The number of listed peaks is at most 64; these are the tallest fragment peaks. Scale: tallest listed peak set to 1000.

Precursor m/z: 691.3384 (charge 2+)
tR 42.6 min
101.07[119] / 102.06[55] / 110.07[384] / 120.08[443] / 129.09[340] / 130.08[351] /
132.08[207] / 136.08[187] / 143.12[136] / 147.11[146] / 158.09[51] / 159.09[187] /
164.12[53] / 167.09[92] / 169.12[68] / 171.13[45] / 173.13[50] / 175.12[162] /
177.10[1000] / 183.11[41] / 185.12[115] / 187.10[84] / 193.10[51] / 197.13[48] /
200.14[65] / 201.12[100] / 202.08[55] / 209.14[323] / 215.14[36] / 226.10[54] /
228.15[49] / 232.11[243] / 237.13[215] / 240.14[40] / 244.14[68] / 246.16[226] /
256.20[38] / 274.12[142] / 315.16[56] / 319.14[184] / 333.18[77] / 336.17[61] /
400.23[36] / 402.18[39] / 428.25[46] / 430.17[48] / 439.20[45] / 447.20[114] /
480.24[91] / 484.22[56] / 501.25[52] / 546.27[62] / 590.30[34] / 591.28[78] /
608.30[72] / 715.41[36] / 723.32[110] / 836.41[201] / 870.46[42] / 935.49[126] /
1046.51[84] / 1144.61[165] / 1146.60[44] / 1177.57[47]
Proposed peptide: (cam)-FNQVLDQFGEK
Estimated probability: 85%
Alternatives: none
Molecular formula: C62H92N16O20
Precursor error: -3.7 ppm
Explained intensity: 39%
Source protein: 26S proteasome non-ATPase regulatory subunit 3 (PSMD3, O43242)
Organism: Homo sapiens
Precursor neutral mass: 1380.662 Da
Assignments:
101.07[119] = immonium Q / 102.06[55] = immonium E / 110.07[384] = unknown / 120.08[443] = immonium F / 129.09[340] = unknown / 130.08[351] = unknown /
132.08[207] = unknown / 136.08[187] = unknown / 143.12[136] = unknown / 147.11[146] = y1 / 158.09[51] = unknown / 159.09[187] = unknown /
164.12[53] = unknown / 167.09[92] = unknown / 169.12[68] = unknown / 171.13[45] = unknown / 173.13[50] = unknown / 175.12[162] = unknown /
177.10[1000] = a1 / 183.11[41] = unknown / 185.12[115] = unknown / 187.10[84] = unknown / 193.10[51] = unknown / 197.13[48] = unknown /
200.14[65] = unknown / 201.12[100] = unknown / 202.08[55] = unknown / 209.14[323] = unknown / 215.14[36] = unknown / 226.10[54] = unknown /
228.15[49] = unknown / 232.11[243] = unknown / 237.13[215] = unknown / 240.14[40] = unknown / 244.14[68] = unknown / 246.16[226] = unknown /
256.20[38] = unknown / 274.12[142] = unknown / 315.16[56] = y3-H2O / 319.14[184] = b2 / 333.18[77] = y3 / 336.17[61] = unknown /
400.23[36] = unknown / 402.18[39] = unknown / 428.25[46] = unknown / 430.17[48] = b3-NH3 / 439.20[45] = unknown / 447.20[114] = b3 /
480.24[91] = y4 / 484.22[56] = unknown / 501.25[52] = unknown / 546.27[62] = b4 / 590.30[34] = y5-H2O / 591.28[78] = y5-NH3 /
608.30[72] = y5 / 715.41[36] = unknown / 723.32[110] = y6 / 836.41[201] = y7 / 870.46[42] = unknown / 935.49[126] = y8 /
1046.51[84] = y9-NH3 / 1144.61[165] = unknown / 1146.60[44] = unknown / 1177.57[47] = y10

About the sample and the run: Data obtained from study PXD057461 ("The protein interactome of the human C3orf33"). Sample species: Homo sapiens. Recorded for this sample: strain: U2OS; material: cells; genotype: stable expression of 3xFlag-tagged C3orf33; treatment: anti-Flag affinity purification; medium: DMEM high glucose with 10% FBS; extract: anti-Flag bead eluate (3xFlag peptide competition). Proteolysis: trypsin. Data were collected on Q Exactive.